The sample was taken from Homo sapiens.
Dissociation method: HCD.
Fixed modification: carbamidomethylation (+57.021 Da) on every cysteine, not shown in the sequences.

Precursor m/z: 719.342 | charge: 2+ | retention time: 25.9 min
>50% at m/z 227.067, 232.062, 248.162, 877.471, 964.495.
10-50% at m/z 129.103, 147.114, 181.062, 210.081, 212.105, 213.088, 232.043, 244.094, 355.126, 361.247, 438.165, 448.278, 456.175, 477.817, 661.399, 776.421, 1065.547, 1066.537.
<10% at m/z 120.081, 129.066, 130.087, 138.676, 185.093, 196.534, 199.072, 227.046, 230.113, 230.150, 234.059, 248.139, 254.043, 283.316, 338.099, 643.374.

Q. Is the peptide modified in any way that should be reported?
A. No, there is none to report.

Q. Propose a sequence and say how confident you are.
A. EDQTSTDNVSITK
Probability correct: 99%

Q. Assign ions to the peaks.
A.
y1: 147.114
y2: 248.162
y3: 361.247
y4: 448.278
y6: 661.399
y7: 776.421
y8: 877.471
y9: 964.495
y10: 1065.547
y1-H2O: 129.103
y1-NH3: 130.087
y2-H2O: 230.150
y6-H2O: 643.374
b2-H2O: 227.067
b3-H2O: 355.126
b4-H2O: 456.175
int QT-H2O: 212.105
int QT: 230.113
int DQ: 244.094